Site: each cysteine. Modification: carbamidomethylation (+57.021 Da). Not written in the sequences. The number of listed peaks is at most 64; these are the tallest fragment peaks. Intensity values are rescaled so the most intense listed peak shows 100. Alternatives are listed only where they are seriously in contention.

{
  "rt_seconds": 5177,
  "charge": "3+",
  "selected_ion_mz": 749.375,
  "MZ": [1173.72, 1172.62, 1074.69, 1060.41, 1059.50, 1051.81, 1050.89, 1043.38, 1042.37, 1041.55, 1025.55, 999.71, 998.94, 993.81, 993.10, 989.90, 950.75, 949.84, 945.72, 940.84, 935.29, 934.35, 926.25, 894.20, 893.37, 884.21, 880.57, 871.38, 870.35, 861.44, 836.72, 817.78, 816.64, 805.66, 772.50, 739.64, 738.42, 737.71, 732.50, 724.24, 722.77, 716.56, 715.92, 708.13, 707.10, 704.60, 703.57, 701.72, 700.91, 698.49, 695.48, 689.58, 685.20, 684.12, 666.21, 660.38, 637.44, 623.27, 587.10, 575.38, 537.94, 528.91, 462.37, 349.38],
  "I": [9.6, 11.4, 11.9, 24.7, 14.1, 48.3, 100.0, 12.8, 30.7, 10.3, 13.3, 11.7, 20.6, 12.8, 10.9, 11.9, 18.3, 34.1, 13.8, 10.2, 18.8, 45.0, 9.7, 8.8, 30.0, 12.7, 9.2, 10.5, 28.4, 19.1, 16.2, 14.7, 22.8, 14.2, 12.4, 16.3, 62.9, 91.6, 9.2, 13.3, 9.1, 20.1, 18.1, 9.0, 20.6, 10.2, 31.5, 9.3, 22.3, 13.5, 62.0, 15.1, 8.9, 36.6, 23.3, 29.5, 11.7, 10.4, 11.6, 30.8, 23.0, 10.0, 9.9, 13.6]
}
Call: NSFILQIVPCQYM(ox)LQTM(ox)K
Certainty: good, 90%
Other possibilities: none close
Formula: C99H160N24O29S3
Theoretical neutral mass: 2245.0945 Da
Matched intensity: 29%
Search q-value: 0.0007
Protein: Mediator of RNA polymerase II transcription subunit 13-like (MED13L, Q71F56)
Taxon: Homo sapiens
Observed mass: 2245.103 Da
Labelled peaks: b3 349.38, b4 462.37, b5 575.38, b10^2 587.10, b6 703.57, b6+i 704.60, y11^2 715.92, b12^2 732.50, y12^2 772.50, b7 816.64, b7+i 817.78, y13^2 836.72, y14^2 893.37, y15^2 949.84, b17^2 1050.89, y8 1074.69, b10 1172.62, b10+i 1173.72

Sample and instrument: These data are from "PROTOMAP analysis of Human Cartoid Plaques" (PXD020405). Source species: Homo sapiens. Sample details: material: carotid atherosclerotic plaque tissue; clinical group: carotid atherosclerosis; method: SDS-PAGE in-gel tryptic digest, label-free LC-MS/MS; fraction: gel band 14. Proteolysis: trypsin. Fragmentation type: CID. Expect fragment mass errors of up to 0.5 m/z.